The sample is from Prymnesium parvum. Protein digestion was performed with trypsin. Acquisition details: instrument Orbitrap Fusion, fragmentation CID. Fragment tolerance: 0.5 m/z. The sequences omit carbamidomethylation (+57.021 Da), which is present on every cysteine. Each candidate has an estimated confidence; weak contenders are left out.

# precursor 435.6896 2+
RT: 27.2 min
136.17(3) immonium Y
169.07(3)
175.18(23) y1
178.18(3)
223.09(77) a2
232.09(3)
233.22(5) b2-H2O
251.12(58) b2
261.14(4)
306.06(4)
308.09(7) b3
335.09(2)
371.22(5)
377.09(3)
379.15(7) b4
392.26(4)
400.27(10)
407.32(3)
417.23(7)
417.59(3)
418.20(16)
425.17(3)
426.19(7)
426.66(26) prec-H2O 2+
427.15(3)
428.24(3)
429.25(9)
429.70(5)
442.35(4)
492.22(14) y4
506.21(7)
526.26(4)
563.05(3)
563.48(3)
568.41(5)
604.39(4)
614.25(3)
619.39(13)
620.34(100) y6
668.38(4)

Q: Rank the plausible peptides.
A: SYGADAMR, high

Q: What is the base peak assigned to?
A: m/z 620.34 corresponds to y6, i.e. the last 6 residues (GADAMR), charge 1+.

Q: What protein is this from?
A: leucine--tRNA ligase (AB1Y20_018897, A0AB34JT32), residues 720 to 727.

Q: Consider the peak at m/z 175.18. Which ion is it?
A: m/z 175.18 is labelled y1, which refers to the last residue (R), charge 1+.

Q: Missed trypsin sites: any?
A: None.